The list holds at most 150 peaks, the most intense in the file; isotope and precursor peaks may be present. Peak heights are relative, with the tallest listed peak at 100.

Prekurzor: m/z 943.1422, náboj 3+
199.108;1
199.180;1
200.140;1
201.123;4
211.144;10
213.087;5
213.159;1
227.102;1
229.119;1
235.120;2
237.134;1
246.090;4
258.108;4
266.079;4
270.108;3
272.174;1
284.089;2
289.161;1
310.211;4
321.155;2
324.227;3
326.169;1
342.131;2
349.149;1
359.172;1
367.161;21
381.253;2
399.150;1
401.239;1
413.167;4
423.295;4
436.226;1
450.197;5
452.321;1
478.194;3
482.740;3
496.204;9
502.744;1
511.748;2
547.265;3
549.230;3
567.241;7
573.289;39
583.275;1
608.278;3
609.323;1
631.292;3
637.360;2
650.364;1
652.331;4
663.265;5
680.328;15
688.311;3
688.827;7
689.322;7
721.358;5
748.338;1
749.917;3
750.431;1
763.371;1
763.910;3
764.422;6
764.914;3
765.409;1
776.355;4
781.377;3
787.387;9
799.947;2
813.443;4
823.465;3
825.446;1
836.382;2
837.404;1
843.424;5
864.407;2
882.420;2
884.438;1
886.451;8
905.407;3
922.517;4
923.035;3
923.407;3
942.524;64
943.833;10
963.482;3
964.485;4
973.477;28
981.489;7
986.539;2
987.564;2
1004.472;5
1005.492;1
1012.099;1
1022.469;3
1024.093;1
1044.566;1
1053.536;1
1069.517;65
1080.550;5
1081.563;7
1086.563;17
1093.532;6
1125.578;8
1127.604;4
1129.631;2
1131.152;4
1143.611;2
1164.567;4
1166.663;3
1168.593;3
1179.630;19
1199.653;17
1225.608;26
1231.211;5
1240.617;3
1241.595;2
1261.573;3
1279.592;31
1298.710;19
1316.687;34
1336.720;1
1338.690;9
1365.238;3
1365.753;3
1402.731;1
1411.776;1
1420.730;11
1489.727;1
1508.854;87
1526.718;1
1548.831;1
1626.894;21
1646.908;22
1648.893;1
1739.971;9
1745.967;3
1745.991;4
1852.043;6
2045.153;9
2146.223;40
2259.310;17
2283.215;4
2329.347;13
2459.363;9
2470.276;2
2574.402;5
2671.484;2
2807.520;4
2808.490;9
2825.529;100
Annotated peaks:
y5 609.323
y7 843.424
y9 1069.517
y10 1168.593
y11 1225.608
y12 1338.690
y14 1548.831
b5 608.278
b6 721.358
b7 836.382
b9^2 511.748
b10 1093.532
b10^2 547.265
b11 1164.567
b12 1279.592
b13^2 688.827
b14 1489.727
b8-H2O 905.407
b9-H2O 1004.472
b9-H2O^2 502.744
b12-H2O 1261.573
b12-H2O^2 631.292
Sequence: DQIHNIDSVAADPILGVPEYASDIFK [99%]
Mods: none
Monoisotopic mass: 2826.4076 Da
Mass error: -1.0 ppm
Explained intensity: 17%
Backbone bonds with an ion: 14 of 25
Observed mass: 2826.405 Da

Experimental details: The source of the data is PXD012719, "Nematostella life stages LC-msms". The sample was taken from Nematostella vectensis. The protease used was trypsin. Data acquired on Q Exactive. Charge deconvolution was applied to those fragments whose charge was readable.